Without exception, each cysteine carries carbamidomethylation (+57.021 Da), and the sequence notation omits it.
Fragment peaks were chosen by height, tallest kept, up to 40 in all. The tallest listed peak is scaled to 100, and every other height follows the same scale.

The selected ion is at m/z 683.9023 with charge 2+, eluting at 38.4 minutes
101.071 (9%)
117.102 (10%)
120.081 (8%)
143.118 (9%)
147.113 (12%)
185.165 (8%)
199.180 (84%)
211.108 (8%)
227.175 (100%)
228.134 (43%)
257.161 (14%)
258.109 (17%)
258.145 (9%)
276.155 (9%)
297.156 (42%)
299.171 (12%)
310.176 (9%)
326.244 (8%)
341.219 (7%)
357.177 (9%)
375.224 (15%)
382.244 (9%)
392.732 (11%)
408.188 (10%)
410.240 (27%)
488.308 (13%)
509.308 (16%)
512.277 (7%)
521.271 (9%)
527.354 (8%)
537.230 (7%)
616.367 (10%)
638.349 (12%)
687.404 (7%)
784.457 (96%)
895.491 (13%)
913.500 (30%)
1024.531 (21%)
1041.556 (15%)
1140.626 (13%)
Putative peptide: LLVQEPAQIVEK [99%]
Precursor error: +2.4 ppm
Share of listed intensity explained: 85%
Bond coverage: 10 of 11
From protein: Titin (TTN, Q8WZ42)
Protein positions: 6062-6073
Protein's organism: Homo sapiens
Precursor neutral mass: 1365.790 Da
Peaks accounted for:
ion	m/z
y1	147.113
y2	276.155
y3	375.224
y4	488.308
y5	616.367
y6	687.404
y7	784.457
y7^2	392.732
y8	913.500
y9	1041.556
y10	1140.626
b2	227.175
b3	326.244
y2-H2O	258.145
y8-H2O	895.491
y9-NH3	1024.531
y9-H2O^2	512.277
a2	199.180
internal VQ	228.134
internal QE	258.109
internal PAQ	297.156
internal LVQ	341.219
internal VQE	357.177
internal PAQI	410.240
internal PAQIV	509.308
internal PAQIVE	638.349
Imm-Q	101.071

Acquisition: Species sampled: Homo sapiens. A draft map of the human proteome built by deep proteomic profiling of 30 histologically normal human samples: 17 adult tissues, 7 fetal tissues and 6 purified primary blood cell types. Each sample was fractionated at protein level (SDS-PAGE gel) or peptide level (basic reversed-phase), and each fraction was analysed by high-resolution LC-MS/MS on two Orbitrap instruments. Recorded for this sample: clinical group: histologically normal; time: adult; material: esophagus; extract: basic reversed-phase peptide fractionation; method: basic reversed-phase fractionation, LTQ Orbitrap Velos; fraction: 24. The fragmentation method was HCD.